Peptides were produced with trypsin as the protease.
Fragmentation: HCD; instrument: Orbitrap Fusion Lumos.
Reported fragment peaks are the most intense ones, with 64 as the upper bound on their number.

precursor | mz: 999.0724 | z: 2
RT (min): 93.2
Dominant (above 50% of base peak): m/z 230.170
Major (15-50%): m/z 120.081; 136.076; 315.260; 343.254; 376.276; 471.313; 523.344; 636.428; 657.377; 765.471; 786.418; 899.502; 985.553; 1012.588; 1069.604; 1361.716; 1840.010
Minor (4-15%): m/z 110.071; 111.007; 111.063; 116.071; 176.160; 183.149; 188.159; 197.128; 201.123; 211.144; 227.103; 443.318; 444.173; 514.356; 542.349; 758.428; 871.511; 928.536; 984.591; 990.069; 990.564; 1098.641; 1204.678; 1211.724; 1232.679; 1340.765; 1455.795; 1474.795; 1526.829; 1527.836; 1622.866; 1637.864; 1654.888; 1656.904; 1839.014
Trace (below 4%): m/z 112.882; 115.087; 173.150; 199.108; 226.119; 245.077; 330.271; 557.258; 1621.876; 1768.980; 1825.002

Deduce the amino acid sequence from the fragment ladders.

For precursor m/z 999.0724 and charge 2+: neutral mass 1996.130 Da.

Start at 19.018 (water plus a proton) and follow the y series from the C-terminus:
y1 376.276: +357.258 = K(+229.16)
y2 523.344: +147.068 = F
y3 636.428: +113.084 = L/I
y4 765.471: +129.043 = E
y5 928.536: +163.065 = Y
y6 985.553: +57.017 = G
y7 1098.641: +113.088 = L/I
y8 1211.724: +113.083 = L/I
y9 1340.765: +129.041 = E
y10 1455.795: +115.030 = D
y11 1526.829: +71.034 = A
y12 1654.888: +128.059 = Q
What remains between the final y ion and the whole peptide (MH+)? 342.25 = L/I with the terminal +229.16

b ions, from the N-terminus, starting at a proton (1.007):
b1 343.254: +342.247 = L/I with the terminal +229.16
b2 471.313: +128.059 = Q
b3 542.349: +71.036 = A
b4 657.377: +115.028 = D
b5 786.418: +129.041 = E
b6 899.502: +113.084 = L/I
b7 1012.588: +113.086 = L/I
b8 1069.604: +57.016 = G
b9 1232.679: +163.075 = Y
b10 1361.716: +129.037 = E
b11 1474.795: +113.079 = L/I
b12 1621.876: +147.081 = F
MH+ minus water minus the last b ion: 357.25 = K(+229.16)

matched_peptide = [TMT6plex]-IQADELLGYEIFK[TMT6plex]; calculated_mass = 1996.129 Da. Note that the steps do not separate L from I.

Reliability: 99%
Marked peaks: 376.276: y1, 523.344: y2, 636.428: y3, 765.471: y4, 928.536: y5, 985.553: y6, 1098.641: y7, 1211.724: y8, 1340.765: y9, 1455.795: y10, 1526.829: y11, 1654.888: y12, 343.254: b1, 471.313: b2, 542.349: b3, 657.377: b4, 786.418: b5, 899.502: b6, 1012.588: b7, 1069.604: b8, 1232.679: b9, 1361.716: b10, 1474.795: b11, 1621.876: b12, 1637.864: y12-NH3, 315.260: a1, 443.318: a2, 514.356: a3, 758.428: a5, 871.511: a6, 984.591: a7, 1204.678: a9, 990.069: p-H2O++, 990.564: p-NH3++, 245.077: DE internal, 444.173: QADE internal, 120.081: Imm-F, 136.076: Imm-Y, 230.170: cleaved tag, 1527.836: y11 M+1, 1622.866: b12 M+1